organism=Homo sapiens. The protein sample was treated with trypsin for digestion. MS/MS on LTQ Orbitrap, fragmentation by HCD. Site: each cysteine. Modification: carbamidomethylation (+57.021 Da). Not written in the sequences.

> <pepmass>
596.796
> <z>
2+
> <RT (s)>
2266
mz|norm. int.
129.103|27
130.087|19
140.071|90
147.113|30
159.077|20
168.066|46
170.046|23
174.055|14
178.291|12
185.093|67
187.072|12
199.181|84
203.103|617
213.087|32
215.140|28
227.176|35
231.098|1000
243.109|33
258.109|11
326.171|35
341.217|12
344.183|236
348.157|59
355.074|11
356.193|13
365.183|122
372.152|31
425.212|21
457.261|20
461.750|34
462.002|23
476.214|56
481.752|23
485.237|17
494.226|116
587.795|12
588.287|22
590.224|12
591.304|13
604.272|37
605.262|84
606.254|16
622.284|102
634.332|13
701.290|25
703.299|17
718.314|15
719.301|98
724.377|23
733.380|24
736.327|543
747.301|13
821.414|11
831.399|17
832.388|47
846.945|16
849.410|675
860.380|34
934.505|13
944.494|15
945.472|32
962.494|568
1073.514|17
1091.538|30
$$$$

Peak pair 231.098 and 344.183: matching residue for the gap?
Gap of 113.085 observed, consistent with residue mass 113.084 for leucine or isoleucine (L/I).

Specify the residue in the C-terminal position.
It is lysine (K).

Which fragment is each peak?
y1-H2O	129.10
y1-NH3	130.09
y1	147.11
int IL-CO	199.18
a2	203.10
b2-H2O	213.09
int IL	227.18
b2	231.10
int NQ	243.11
int QE	258.11
b3-H2O	326.17
int ILN	341.22
b3	344.18
y2-NH3	348.16
int LNQ	356.19
y2	365.18
int NQE	372.15
y6(2+)	425.21
y3-H2O	476.21
y7(2+)	481.75
int LNQE	485.24
y3	494.23
precursor-H2O(2+)	587.80
precursor-NH3(2+)	588.29
int NQEW(+31.99)	590.22
y4-H2O	604.27
y4-NH3	605.26
y4	622.28
y5-H2O	718.31
y5-NH3	719.30
y5	736.33
y6-H2O	831.40
y6-NH3	832.39
y6	849.41
y7-H2O	944.49
y7-NH3	945.47
y7	962.49
y8	1091.54

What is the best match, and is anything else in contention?
1) TEILNQEW(+31.99)K: 90%

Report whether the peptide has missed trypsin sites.
No, none.

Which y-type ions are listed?
y1, y2, y3, y4, y5, y6, y7 and y8.

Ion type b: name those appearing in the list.
b2 and b3.